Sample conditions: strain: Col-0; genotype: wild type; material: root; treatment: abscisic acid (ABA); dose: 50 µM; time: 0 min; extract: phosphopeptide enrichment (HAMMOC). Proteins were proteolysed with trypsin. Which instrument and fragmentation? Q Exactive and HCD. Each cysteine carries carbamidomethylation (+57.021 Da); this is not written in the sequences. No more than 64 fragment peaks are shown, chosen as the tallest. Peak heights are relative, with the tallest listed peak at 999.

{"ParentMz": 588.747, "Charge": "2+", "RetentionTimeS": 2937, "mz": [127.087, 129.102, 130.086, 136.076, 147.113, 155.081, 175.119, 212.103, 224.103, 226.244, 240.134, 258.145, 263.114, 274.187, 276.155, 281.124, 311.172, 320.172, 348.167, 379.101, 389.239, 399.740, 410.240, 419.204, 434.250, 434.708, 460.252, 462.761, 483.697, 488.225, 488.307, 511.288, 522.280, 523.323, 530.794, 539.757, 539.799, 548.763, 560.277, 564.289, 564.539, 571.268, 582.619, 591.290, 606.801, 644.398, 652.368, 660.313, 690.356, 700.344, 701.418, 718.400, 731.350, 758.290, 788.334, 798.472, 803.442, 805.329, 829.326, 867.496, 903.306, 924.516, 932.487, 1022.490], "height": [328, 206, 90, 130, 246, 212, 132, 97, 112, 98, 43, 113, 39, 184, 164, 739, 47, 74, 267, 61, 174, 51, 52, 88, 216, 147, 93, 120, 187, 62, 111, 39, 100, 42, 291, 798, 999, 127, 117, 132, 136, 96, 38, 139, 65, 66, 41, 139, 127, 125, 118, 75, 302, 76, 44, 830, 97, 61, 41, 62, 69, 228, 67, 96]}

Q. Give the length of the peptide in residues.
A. 10 residues.

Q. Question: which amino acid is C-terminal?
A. The residue is arginine (R).

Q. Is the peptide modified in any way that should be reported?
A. Yes, namely cyclisation to pyroglutamate on the N-terminus and phosphorylation on S5.

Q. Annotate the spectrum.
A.
ion	m/z
y(1)	175.119
y(2)	274.187
a(3)	320.172
b(3)	348.167
b(4)	419.204
y(8)-H3PO4 2+	434.708
y(4)	460.252
y(8) 2+	483.697
b(5)-H3PO4	488.225
prec-H3PO4 2+	539.757
y(5)	591.290
y(6)-H3PO4	660.313
y(7)-H3PO4	731.350
y(6)	758.290
b(8)-H3PO4	805.329
y(7)	829.326
b(8)	903.306

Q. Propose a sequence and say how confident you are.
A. (-17.03)-QVHAS(+79.97)MGEVR
Reliability: secure

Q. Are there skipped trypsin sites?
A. Zero.

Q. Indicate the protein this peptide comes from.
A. Serine/threonine-protein kinase SRK2B (SRK2B, Q9C958), residues 350 to 359; it is shared, with other genes numbering 2.

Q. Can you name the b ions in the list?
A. b3, b4 and b8.